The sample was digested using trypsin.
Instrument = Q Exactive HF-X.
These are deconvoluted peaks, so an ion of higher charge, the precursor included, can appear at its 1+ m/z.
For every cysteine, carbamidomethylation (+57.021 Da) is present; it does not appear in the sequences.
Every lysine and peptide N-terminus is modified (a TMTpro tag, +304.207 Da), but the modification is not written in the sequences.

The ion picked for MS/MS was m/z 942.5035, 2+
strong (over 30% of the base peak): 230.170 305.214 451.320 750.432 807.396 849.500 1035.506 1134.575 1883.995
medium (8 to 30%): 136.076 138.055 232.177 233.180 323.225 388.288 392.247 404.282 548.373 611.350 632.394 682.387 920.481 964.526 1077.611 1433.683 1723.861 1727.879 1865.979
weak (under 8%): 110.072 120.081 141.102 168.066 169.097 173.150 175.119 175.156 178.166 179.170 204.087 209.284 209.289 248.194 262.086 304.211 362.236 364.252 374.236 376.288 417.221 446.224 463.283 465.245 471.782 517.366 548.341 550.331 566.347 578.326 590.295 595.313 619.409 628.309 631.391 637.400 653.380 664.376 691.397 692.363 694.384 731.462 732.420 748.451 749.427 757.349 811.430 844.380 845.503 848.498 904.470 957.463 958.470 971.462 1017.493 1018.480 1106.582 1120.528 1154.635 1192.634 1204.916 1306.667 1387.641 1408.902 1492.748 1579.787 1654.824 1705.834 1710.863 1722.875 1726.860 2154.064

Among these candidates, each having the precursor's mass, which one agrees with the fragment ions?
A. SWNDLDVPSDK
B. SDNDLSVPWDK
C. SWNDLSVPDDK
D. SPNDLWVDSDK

Choice A, SWNDLDVPSDK.

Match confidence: secure, 99%
Ions assigned: {"y4": 750.432, "b6": 1035.506, "parent": 1883.995, "y1": 451.320, "b7": 1134.575, "b4": 807.396, "whole tag": 305.214, "y5": 849.500, "b1": 392.247, "b5": 920.481, "y7": 1077.611, "y6": 964.526, "b10": 1433.683, "a7": 1106.582, "y2": 566.347, "b2": 578.326, "b3": 692.363, "y3": 653.380, "b6-NH3": 1018.480, "a2": 550.331, "a1": 364.252, "y10": 1492.748, "y4-H2O": 732.420, "y8": 1192.634, "y2-H2O": 548.341, "a3": 664.376, "b6-H2O": 1017.493}